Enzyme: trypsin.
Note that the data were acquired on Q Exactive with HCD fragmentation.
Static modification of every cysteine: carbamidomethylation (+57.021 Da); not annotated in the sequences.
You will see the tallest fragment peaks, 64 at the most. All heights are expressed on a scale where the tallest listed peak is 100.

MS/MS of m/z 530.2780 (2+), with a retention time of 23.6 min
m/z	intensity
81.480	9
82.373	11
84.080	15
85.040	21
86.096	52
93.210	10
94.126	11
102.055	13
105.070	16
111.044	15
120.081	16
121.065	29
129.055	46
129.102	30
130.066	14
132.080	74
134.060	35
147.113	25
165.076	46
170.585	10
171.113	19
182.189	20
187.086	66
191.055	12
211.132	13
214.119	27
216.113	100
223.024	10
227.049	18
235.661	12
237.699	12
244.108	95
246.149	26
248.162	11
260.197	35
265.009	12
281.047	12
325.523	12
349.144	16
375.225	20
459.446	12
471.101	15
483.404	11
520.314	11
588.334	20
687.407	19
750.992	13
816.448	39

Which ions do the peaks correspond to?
[(147.11, "y1"), (260.20, "y2"), (375.23, "y3"), (588.33, "y5"), (687.41, "y6"), (816.45, "y7"), (244.11, "b2"), (129.10, "y1-18"), (216.11, "a2"), (84.08, "K-17 immonium"), (86.10, "L/I immonium"), (102.06, "E immonium")]

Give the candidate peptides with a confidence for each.
* GWEVNVDLK - secure, 99%

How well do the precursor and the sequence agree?
Theory gives m/z 530.2771; the error is then +1.7 ppm.

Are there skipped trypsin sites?
None were missed.

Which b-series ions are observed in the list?
b2.

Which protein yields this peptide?
F9D12.3 protein (F9D12.3, O81499, Arabidopsis thaliana), residues 141 to 149 (other genes whose proteins hold it: 21).